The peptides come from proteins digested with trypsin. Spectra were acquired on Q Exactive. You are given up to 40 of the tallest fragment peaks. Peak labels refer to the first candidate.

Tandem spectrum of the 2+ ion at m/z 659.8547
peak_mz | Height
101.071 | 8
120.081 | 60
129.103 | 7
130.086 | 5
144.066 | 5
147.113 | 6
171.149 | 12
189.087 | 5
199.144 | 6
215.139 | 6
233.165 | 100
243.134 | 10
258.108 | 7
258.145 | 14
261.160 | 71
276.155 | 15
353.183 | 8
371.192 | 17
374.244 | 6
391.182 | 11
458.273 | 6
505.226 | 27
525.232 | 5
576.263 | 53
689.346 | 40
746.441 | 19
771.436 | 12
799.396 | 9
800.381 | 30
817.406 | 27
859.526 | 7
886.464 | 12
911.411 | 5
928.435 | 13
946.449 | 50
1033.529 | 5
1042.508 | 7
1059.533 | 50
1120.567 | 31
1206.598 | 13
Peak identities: 458.273 is y4, 771.436 is y7 +IAE, 886.464 is y8 +D, 1033.529 is y9 +F, 1120.567 is y10 +S, 199.144 is b2 +VV, 171.149 is a2, 120.081 is Imm-F
Peptide call: VVSFDIAEVSPR, 90%
Modified residues: none; Calculated mass: 1317.6929 Da; Precursor error: +1.5 ppm; Intensity explained: 18%; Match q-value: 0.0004; Stretches of unproven order: I6-E8, V9-R12
Likely co-fragmented peptide: LFLEQLANDEK, 2+, precursor 660.35. Ions: 147.113 is y1, 261.160 is b2, 276.155 is y2, 374.244 is b3, 391.182 is y3, 505.226 is y4, 576.263 is y5, 689.346 is y6, 817.406 is y7, 946.449 is y8, 1059.533 is y9, 1206.598 is y10